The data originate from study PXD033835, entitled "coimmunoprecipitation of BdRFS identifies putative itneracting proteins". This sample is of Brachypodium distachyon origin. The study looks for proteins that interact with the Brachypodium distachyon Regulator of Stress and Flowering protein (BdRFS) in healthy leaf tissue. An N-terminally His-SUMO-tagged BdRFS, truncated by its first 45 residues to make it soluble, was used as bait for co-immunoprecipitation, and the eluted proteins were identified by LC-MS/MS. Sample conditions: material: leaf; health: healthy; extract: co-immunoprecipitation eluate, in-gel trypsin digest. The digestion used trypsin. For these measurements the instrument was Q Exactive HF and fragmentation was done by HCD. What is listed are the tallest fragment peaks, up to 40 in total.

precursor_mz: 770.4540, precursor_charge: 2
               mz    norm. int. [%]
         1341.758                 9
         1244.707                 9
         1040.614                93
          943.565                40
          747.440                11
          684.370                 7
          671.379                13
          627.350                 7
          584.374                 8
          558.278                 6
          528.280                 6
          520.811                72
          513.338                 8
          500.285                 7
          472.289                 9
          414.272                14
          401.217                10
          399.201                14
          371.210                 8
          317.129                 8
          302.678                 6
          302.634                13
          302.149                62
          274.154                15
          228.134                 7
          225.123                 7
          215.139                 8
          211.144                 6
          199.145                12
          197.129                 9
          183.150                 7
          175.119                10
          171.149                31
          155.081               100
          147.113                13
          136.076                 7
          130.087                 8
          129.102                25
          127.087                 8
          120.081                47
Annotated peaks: 147.113: y1 +K, 414.272: y4 +GPL, 513.338: y5 +V, 584.374: y6 +A, 747.440: y7 +Y, 943.565: y9 +PV, 472.289: y9^2, 1040.614: y10 +P, 520.811: y10^2, 1244.707: y12 +GF, 1341.758: y13 +P, 671.379: y13^2, 199.145: b2 +VV, 500.285: b5 +PGF, 129.102: y1-18, 130.087: y1-17, 171.149: a2, 127.087: internal PG-28, 155.081: internal PG, 183.150: internal PL-28, 197.129: internal VP, 211.144: internal PL, 228.134: internal AVG, 302.149: internal PGF, 399.201: internal PGFP, 401.217: internal VPGF, 528.280: internal PPVYA, 627.350: internal PPVYAV, 120.081: imm. F, 136.076: imm. Y
First choice: VVPGFPPVYAVGPLK
Estimated confidence: 99%
Modifications: none | Monoisotopic mass: 1538.8861 Da | Error: +4.8 ppm | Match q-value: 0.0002 | Protein's organism: Brachypodium distachyon | Observed mass: 1538.893 Da | Order taken from the database: G4-F5, P7-V8, G12-L14